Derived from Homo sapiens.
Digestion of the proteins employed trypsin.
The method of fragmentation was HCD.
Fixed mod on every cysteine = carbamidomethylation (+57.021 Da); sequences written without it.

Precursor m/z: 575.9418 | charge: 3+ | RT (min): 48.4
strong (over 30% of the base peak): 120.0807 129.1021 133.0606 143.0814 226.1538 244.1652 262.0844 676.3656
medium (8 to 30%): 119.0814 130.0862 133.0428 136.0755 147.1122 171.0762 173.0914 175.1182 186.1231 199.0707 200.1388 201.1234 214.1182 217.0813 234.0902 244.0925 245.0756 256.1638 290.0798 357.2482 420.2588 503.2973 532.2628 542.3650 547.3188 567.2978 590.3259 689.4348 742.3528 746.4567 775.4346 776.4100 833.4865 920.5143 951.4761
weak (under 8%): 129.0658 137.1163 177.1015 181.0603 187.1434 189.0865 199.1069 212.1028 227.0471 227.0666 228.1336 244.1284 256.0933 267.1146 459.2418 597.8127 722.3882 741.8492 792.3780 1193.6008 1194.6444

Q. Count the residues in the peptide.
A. The peptide is 17 residues long.

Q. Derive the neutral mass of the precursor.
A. 1724.804 Da [(m/z − 1.00728) × 3].

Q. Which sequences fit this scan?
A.
1. AATCEGSESSGFGKLPK	very strong, 99%

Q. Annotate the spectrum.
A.
244.1652 y2
129.1021 y1-18
120.0807 imm F
143.0814 b2
226.1538 y2-18
147.1122 y1
746.4567 y7
920.5143 y9
542.3650 y5
357.2482 y3
133.0428 imm C(cam)
130.0862 y1-17
689.4348 y6
833.4865 y8
244.1284 b3
1193.6008 y12
792.3780 y15^2
741.8492 y14^2

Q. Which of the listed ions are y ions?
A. y1, y2, y3, y5, y6, y7, y8, y9, y12, y14 and y15.